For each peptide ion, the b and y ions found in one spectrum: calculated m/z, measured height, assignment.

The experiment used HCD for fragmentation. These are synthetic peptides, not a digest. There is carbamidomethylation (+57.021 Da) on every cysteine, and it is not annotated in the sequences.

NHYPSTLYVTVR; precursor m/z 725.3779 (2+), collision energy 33
(175.119, 109) y1
(252.109, 721) b2
(274.187, 16) y2
(375.235, 11) y3
(415.172, 302) b3
(518.295, 31) y9^2+
(637.367, 31) y5
(750.451, 26) y6
(851.499, 16) y7
(938.531, 52) y8
(1035.583, 999) y9
(1198.647, 292) y10

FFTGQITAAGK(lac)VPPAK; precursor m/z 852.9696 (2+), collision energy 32
(147.113, 167) y1
(218.150, 68) y2
(295.144, 185) b2
(315.203, 115) y3
(396.192, 62) b3
(412.255, 999) y4
(511.324, 60) y5
(581.272, 62) b5
(768.461, 124) y7
(795.404, 230) b7
(839.499, 92) y8
(866.441, 57) b8
(910.536, 55) y9
(937.478, 6) b9
(994.499, 18) b10
(1011.583, 218) y10
(1124.667, 33) y11
(1194.615, 35) b11
(1252.726, 14) y12
(1293.684, 22) b12
(1309.747, 25) y13
(1390.737, 20) b13
(1410.795, 37) y14

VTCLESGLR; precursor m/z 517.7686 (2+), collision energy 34
(175.119, 127) y1
(201.123, 198) b2
(288.203, 13) y2
(345.224, 72) y3
(361.154, 43) b3
(417.711, 100) y7^2+
(432.257, 367) y4
(468.234, 50) y8^2+
(474.238, 5) b4
(561.299, 701) y5
(674.383, 706) y6
(834.414, 999) y7
(935.461, 348) y8

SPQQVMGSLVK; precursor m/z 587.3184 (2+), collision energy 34
(147.113, 725) y1
(185.092, 589) b2
(246.181, 377) y2
(313.151, 230) b3
(359.265, 133) y3
(441.209, 492) b4
(446.297, 144) y4
(503.319, 550) y5
(540.278, 175) b5
(543.802, 411) y10^2+
(634.359, 999) y6
(733.428, 791) y7
(815.372, 98) b8
(861.486, 779) y8
(989.545, 361) y9

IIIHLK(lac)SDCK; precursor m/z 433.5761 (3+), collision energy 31
(147.113, 999) y1
(227.175, 705) b2
(307.143, 46) y2
(411.705, 45) y6^2+
(477.318, 273) b4
(590.402, 73) b5
(992.578, 15) b8

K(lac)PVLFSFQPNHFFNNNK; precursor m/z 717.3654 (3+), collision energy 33
(147.113, 284) y1
(261.156, 178) y2
(298.176, 269) b2
(397.245, 999) b3
(489.242, 148) y4
(510.329, 253) b4
(566.270, 158) y9^2+
(636.310, 303) y5
(744.429, 130) b6
(747.350, 181) y12^2+
(783.378, 206) y6
(820.884, 142) y13^2+
(877.426, 146) y14^2+
(920.437, 241) y7
(975.487, 115) y16^2+
(1131.533, 732) y9
(1406.660, 117) y11

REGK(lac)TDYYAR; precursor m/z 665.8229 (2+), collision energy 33
(175.119, 460) y1
(246.156, 42) y2
(286.151, 70) b2
(380.185, 32) b6^2+
(409.219, 36) y3
(461.717, 16) b7^2+
(543.249, 15) b8^2+
(543.289, 39) b4
(572.283, 843) y4
(687.310, 44) y5
(759.363, 999) b6
(788.357, 58) y6
(922.427, 288) b7
(988.473, 15) y7
(1045.495, 190) y8
(1085.490, 192) b8
(1156.527, 231) b9
(1174.537, 246) y9

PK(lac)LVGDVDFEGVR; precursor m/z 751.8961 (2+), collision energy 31
(175.119, 114) y1
(274.187, 6) y2
(298.176, 999) b2
(331.209, 139) y3
(411.260, 544) b3
(460.251, 21) y4
(510.329, 137) b4
(522.274, 2) b9^2+
(546.770, 6) y10^2+
(567.350, 18) b5
(607.320, 240) y5
(615.306, 3) b11^2+
(682.377, 57) b6
(703.370, 20) y12^2+
(722.347, 76) y6
(781.445, 9) b7
(821.415, 197) y7
(896.472, 18) b8
(936.442, 63) y8
(993.464, 535) y9
(1092.532, 537) y10
(1172.583, 3) b10
(1205.616, 544) y11
(1229.605, 3) b11
(1328.673, 1) b12
(1405.732, 60) y12

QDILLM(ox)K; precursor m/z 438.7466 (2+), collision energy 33
(147.113, 197) y1
(244.093, 248) b2
(294.148, 999) y2
(357.177, 484) b3
(470.261, 77) b4

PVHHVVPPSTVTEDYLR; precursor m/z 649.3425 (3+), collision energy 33
(175.119, 777) y1
(197.128, 180) b2
(285.661, 123) b5^2+
(288.203, 126) y2
(334.187, 167) b3
(335.195, 142) b6^2+
(383.722, 187) b7^2+
(451.266, 230) y3
(471.246, 307) b4
(475.764, 188) b9^2+
(526.288, 46) b10^2+
(566.293, 270) y4
(570.315, 559) b5
(590.796, 94) y10^2+
(639.322, 999) y11^2+
(669.383, 936) b6
(695.336, 348) y5
(796.384, 877) y6
(895.452, 303) y7
(950.521, 72) b9
(996.500, 163) y8
(1051.568, 54) b10
(1083.532, 404) y9
(1180.584, 389) y10
(1277.637, 105) y11